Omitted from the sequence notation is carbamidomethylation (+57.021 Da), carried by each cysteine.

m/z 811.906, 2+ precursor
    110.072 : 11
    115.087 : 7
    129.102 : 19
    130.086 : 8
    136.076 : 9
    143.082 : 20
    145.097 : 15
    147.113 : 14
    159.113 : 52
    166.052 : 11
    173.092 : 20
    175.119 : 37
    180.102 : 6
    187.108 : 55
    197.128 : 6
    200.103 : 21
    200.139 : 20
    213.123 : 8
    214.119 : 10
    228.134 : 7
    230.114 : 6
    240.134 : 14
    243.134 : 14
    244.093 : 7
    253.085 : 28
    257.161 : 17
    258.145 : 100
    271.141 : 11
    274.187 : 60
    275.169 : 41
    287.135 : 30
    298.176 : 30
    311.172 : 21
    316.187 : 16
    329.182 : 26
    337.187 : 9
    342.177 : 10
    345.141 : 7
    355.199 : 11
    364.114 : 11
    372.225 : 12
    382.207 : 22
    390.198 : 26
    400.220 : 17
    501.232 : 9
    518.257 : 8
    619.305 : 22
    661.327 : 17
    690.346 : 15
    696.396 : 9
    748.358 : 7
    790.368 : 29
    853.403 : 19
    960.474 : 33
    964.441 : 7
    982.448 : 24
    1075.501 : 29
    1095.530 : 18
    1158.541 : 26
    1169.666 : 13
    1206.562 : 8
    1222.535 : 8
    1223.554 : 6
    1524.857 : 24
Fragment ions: 147.113 = y1; 275.169 = y2; 390.198 = y3; 518.257 = y4; 619.305 = y5; 690.346 = y6; 853.403 = y7; 982.448 = y8; 1095.530 = y9; 187.108 = b2; 258.145 = b3; 329.182 = b4; 400.220 = b5; 129.102 = y1-H2O; 130.086 = y1-NH3; 257.161 = y2-H2O; 501.232 = y4-NH3; 964.441 = y8-H2O; 1206.562 = y10-NH3; 240.134 = b3-H2O; 311.172 = b4-H2O; 382.207 = b5-H2O; 159.113 = a2; 372.225 = a5; 115.087 = AA-CO internal; 143.082 = AA internal; 145.097 = AT-CO internal; 173.092 = AT internal; 200.103 = AQ internal; 214.119 = AAA internal; 230.114 = TQ internal; 243.134 = IE internal; 244.093 = QN[+0.9840] internal; 271.141 = AAQ internal; 342.177 = AAAQ internal; 345.141 = TQN[+0.9840] internal; 136.076 = immonium Y
Call: SVAAAQIEYATQN[+0.9840]QK
ID confidence: near certain, 99%
Elemental formula: C69H111N19O26
Monoisotopic mass: 1621.7948 Da
Share of listed intensity explained: 59%
Bond coverage: 13 of 14
Protein match: Eukaryotic translation initiation factor 3 subunit M (LOC118263919, A0A2H1VD71)
Taxon: Spodoptera frugiperda
Measured neutral mass: 1621.797 Da
Order taken from the database: S1-V2

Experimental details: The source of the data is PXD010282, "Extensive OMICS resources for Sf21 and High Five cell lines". The study covers Spodoptera frugiperda and Trichoplusia ni. Experimental condition: strain: Sf21; material: cells; extract: tryptic peptides, high pH reversed-phase prefractionated; method: MaxQuant Andromeda peak list, HCD FTMS. The protein sample was treated with trypsin for digestion. Fragment m/z values are singly charged equivalents where a charge could be assigned, and as recorded otherwise.